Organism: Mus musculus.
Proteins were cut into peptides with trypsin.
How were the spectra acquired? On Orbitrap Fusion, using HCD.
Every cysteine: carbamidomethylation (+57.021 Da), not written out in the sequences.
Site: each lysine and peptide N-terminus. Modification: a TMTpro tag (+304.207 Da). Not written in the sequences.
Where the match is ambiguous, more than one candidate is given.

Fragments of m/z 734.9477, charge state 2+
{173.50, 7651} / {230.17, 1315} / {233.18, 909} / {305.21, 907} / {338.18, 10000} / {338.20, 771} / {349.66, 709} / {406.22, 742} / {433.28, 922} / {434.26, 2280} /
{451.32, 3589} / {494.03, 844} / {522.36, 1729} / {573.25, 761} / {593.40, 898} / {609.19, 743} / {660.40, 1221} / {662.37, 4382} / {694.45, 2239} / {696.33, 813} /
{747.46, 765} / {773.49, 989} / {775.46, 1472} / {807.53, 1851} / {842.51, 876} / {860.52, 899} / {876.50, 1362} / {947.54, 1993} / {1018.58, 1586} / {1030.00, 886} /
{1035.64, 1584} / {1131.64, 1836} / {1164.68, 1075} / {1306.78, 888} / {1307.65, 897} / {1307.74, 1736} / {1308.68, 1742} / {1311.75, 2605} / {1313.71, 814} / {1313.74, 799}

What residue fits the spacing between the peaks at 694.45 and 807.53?
It works out to 113.08, which fits leucine or isoleucine (L/I) (residue mass 113.08).

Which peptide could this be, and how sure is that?
ELN(deam)ITAAK, 98%

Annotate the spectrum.
* 305.21 = tag ion
* 434.26 = b1
* 451.32 = y1
* 522.36 = y2
* 593.40 = y3
* 662.37 = b3
* 694.45 = y4
* 747.46 = a4
* 775.46 = b4
* 807.53 = y5
* 876.50 = b5
* 947.54 = b6
* 1018.58 = b7
* 1035.64 = y7

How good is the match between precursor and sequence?
The calculated value is m/z 734.9470, and the resulting error is +1.0 ppm.

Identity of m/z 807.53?
m/z 807.53 is identified as y5, representing the last 5 residues (ITAAK), charge 1+.